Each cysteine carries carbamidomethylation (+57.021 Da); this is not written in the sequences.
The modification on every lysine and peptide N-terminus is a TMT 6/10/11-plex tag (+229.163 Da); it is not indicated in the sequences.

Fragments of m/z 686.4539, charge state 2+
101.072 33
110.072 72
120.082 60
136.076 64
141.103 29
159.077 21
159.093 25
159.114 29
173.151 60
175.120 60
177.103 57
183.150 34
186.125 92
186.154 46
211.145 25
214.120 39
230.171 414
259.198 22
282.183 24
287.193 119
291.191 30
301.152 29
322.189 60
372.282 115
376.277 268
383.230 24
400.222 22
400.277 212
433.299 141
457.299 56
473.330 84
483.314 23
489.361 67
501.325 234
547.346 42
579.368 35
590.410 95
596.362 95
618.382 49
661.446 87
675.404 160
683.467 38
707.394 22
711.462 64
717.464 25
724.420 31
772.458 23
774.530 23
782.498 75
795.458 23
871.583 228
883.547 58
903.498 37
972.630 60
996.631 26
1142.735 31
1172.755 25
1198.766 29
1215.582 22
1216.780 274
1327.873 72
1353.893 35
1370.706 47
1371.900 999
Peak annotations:
- 376.277: y1
- 489.361: y2
- 590.410: y3
- 661.446: y4
- 774.530: y5
- 871.583: y6
- 972.630: y7
- 287.193: b1
- 400.277: b2
- 501.325: b3
- 711.462: b5
- 782.498: b6
- 883.547: b7
- 996.631: b8
- 483.314: b3-H2O
- 259.198: a1
- 372.282: a2
- 473.330: a3
- 683.467: a5
- 1371.900: prec
- 282.183: internal PLA
- 383.230: internal TPLA
- 230.171: cleaved tag
Sequence: GLTPLATIK (almost certain)
Chemical formula: C58[13C]8H116N12[15N]2O16
Theoretical neutral mass: 1370.8903 Da
Matched intensity: 61%
Specificity: one end was not made by the enzyme

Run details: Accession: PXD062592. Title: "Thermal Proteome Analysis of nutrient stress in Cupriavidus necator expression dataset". The sample originates from Cupriavidus necator H16. Proteolytic enzyme: trypsin. The peptides were measured on Q Exactive. The peak lists were processed by MaxQuant, which moves fragments of known charge to their 1+ m/z.